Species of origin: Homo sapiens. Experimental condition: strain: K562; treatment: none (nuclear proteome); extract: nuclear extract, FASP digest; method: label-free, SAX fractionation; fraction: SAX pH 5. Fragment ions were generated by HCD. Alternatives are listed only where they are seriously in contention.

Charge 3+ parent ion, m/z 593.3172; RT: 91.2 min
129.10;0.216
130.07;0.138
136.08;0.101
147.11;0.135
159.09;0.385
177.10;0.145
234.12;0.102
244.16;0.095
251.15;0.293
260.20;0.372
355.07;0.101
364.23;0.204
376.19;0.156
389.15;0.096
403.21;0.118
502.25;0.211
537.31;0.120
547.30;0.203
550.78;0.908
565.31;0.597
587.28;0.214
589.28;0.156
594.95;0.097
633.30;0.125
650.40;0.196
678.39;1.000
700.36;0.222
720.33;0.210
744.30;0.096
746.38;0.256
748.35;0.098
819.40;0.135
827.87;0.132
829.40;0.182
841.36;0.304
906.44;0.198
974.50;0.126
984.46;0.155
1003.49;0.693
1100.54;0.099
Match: LHLSNIPPSVSEEDLK [99%]
Calculated mass: 1776.9258 Da | Error: +2.2 ppm | Share of listed intensity explained: 62% | Backbone bonds with an ion: 10 of 15 | Measured neutral mass: 1776.930 Da | Order taken from the database: L1-H2, S4-N5, S11-D14
Fragment ions: 129.10 [y1-H2O], 147.11 [y1], 251.15 [b2], 260.20 [y2], 364.23 [b3], 502.25 [y9 2+], 537.31 [a5], 547.30 [b5-H2O], 550.78 [y10 2+], 565.31 [b5], 650.40 [a6], 678.39 [b6], 720.33 [y6], 819.40 [y7], 906.44 [y8], 1003.49 [y9], 1100.54 [y10]